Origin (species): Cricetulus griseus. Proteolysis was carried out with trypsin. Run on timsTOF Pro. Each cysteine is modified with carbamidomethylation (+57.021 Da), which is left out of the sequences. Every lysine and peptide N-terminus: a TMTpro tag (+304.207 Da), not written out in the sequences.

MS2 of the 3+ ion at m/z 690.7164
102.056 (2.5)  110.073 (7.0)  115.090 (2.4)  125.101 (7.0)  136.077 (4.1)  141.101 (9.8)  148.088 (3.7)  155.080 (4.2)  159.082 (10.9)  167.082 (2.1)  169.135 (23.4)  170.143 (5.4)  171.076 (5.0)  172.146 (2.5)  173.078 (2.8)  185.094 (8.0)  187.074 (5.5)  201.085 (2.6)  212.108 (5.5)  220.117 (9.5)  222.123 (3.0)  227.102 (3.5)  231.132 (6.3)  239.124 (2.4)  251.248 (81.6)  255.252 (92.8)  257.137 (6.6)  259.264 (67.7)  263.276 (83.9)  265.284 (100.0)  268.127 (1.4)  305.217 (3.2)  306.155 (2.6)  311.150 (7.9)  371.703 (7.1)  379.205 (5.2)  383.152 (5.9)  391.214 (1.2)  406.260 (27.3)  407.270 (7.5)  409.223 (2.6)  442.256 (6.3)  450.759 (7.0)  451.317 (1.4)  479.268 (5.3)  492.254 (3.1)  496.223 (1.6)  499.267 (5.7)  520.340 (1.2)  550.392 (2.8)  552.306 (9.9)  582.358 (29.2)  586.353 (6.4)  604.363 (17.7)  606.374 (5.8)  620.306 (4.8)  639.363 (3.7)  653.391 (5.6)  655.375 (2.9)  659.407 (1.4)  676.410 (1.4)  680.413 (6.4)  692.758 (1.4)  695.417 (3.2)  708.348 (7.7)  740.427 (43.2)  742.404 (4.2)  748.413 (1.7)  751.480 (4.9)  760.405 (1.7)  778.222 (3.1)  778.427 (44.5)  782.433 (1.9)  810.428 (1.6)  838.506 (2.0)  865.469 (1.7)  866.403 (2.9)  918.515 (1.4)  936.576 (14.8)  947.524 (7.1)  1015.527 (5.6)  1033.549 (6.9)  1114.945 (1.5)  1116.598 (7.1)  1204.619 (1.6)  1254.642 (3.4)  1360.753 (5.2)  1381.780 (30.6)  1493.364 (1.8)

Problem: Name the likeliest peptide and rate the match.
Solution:
#1 TPTSSPASTPVSAMK | 99%

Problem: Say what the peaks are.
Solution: 406.260: b1, 451.317: y1, 582.358: y2, 586.353: b3-H2O, 604.363: b3, 653.391: y3, 740.427: y4, 760.405: b5-H2O, 778.427: b5, 1015.527: b8-H2O, 1033.549: b8, 1116.598: b9-H2O

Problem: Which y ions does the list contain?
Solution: y1, y2, y3 and y4.

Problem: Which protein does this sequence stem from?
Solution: Ribosomal RNA processing protein 1 homolog B isoform X2 (Rrp1b, A0A8C2LUX2), residues 715 to 729; the same sequence is also encoded elsewhere (other genes: 2).

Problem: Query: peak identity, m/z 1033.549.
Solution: m/z 1033.549 is identified as b8, representing the first 8 residues (TPTSSPAS), charge 1+.

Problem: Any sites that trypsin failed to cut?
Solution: No missed cleavages.